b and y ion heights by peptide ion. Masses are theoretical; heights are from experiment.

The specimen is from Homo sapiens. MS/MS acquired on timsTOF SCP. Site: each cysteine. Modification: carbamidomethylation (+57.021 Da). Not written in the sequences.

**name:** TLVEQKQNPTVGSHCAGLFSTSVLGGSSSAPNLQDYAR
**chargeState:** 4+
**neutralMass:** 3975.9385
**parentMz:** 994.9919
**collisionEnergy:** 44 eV
#Ion m/z, relative abundance, Annotation
314.207, 30, b3
409.219, 41, y3
443.250, 46, b4
488.746, 46, y8^2
524.246, 74, y4
524.265, 100, y9^2
570.306, 55, b10^2
652.305, 49, y5
654.813, 62, y12^2
765.389, 58, y6
768.376, 39, y15^2
827.462, 40, b7
875.931, 38, b16^2
879.432, 22, y7
904.441, 57, b17^2
960.983, 62, b18^2
976.485, 53, y8
1078.034, 62, b20^2

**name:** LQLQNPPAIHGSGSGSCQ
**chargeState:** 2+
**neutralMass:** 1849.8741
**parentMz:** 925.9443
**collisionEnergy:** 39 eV
#Ion m/z, relative abundance, Annotation
242.150, 100, b2
307.107, 65, y2
355.234, 59, b3
394.139, 70, y3
483.293, 83, b4
694.388, 100, b6
876.326, 23, y9
1254.553, 15, y13

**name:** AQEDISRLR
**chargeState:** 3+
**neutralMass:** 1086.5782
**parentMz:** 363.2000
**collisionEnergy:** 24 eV
#Ion m/z, relative abundance, Annotation
266.172, 92, y4^2
288.203, 53, y2
322.714, 92, y5^2
380.227, 93, y6^2
444.304, 58, y3
444.749, 100, y7^2
508.778, 80, y8^2
531.336, 28, y4
644.420, 48, y5

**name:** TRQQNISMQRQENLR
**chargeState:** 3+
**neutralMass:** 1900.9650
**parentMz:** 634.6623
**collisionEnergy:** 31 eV
#Ion m/z, relative abundance, Annotation
258.156, 58, b2
386.215, 57, b3
402.246, 36, y3
414.720, 43, b7^2
480.240, 50, b8^2
514.273, 81, b4
531.289, 44, y4
628.316, 100, b5
659.347, 32, y5
694.857, 40, y11^2
741.400, 76, b6
758.886, 37, y12^2
807.892, 54, b13^2
822.915, 62, y13^2
828.432, 57, b7
959.473, 26, b8

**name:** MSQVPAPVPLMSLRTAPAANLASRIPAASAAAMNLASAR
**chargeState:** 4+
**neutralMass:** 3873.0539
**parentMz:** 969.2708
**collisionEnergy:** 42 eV
#Ion m/z, relative abundance, Annotation
333.188, 27, y3
347.138, 100, b3
404.225, 13, y4
446.207, 45, b4
543.260, 19, b5
614.297, 56, b6
631.352, 27, y6
762.393, 30, y7
904.467, 29, y9
975.504, 7, y10

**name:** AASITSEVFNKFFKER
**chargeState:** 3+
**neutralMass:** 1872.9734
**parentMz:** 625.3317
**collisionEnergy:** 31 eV
#Ion m/z, relative abundance, Annotation
230.114, 24, b3
304.162, 31, y2
343.198, 27, b4
363.700, 39, y5^2
432.257, 29, y3
444.245, 19, b5
484.769, 46, y7^2
531.277, 37, b6
558.303, 27, y8^2
579.325, 47, y4
607.838, 29, y9^2
660.320, 19, b7
672.359, 19, y10^2
715.875, 84, y11^2
726.393, 26, y5
759.388, 37, b8
766.399, 100, y12^2
785.917, 21, b14^2
822.941, 48, y13^2
854.488, 26, y6
866.457, 50, y14^2
901.975, 33, y15^2
968.531, 15, y7
1115.600, 48, y8
1214.668, 10, y9

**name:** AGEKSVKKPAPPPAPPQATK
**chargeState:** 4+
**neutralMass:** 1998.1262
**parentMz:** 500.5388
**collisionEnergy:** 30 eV
#Ion m/z, relative abundance, Annotation
319.198, 38, y3
321.184, 54, y6^2
414.751, 48, b8^2
447.256, 15, y4
453.756, 46, y9^2
463.277, 41, b9^2
473.235, 24, b5
498.795, 28, b10^2
502.282, 24, y10^2
544.309, 100, y5
547.322, 35, b11^2
572.304, 27, b6
595.848, 45, b12^2
641.362, 97, y6
644.375, 27, b13^2
679.893, 48, b14^2
700.399, 7, b7
712.399, 34, y7
809.452, 20, y8
828.494, 12, b8
840.975, 40, b17^2
906.504, 15, y9
996.584, 27, b10

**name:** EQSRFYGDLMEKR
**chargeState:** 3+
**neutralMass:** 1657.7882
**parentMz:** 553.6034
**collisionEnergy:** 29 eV
#Ion m/z, relative abundance, Annotation
303.214, 40, y2
338.694, 71, y5^2
396.208, 38, y6^2
424.718, 38, y7^2
432.257, 77, y3
492.215, 60, b8^2
563.297, 100, y4
579.784, 55, y9^2
648.310, 6, b5
657.835, 46, y10^2
676.381, 67, y5
701.351, 40, y11^2
765.380, 58, y12^2
791.408, 48, y6
848.429, 26, y7
868.395, 16, b7
983.422, 24, b8
1011.493, 19, y8

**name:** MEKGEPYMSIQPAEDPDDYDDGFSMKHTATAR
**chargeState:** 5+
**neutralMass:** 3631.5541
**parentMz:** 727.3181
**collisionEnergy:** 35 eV
#Ion m/z, relative abundance, Annotation
260.148, 38, y5^2
261.090, 52, b2
328.677, 96, y6^2
336.655, 49, b6^2
347.204, 55, y3
389.185, 38, b3
418.186, 7, b7^2
418.241, 42, y4
446.207, 7, b4
458.245, 51, y8^2
483.707, 60, b8^2
501.761, 61, y9^2
519.289, 42, y5
527.223, 41, b9^2
575.249, 84, b5
575.295, 16, y10^2
583.765, 22, b10^2
603.806, 33, y11^2
656.347, 75, y6
661.320, 63, y12^2
672.302, 31, b6
718.833, 100, y13^2
784.442, 41, y7
800.365, 47, y14^2
835.365, 82, b7
857.878, 23, y15^2
915.392, 38, y16^2
915.483, 26, y8
963.918, 24, y17^2
966.406, 29, b8
1002.515, 37, y9
1021.431, 31, y18^2
1053.438, 45, b9
1085.953, 24, y19^2
1149.583, 25, y10
1166.522, 31, b10
1206.605, 27, y11
1294.581, 33, b11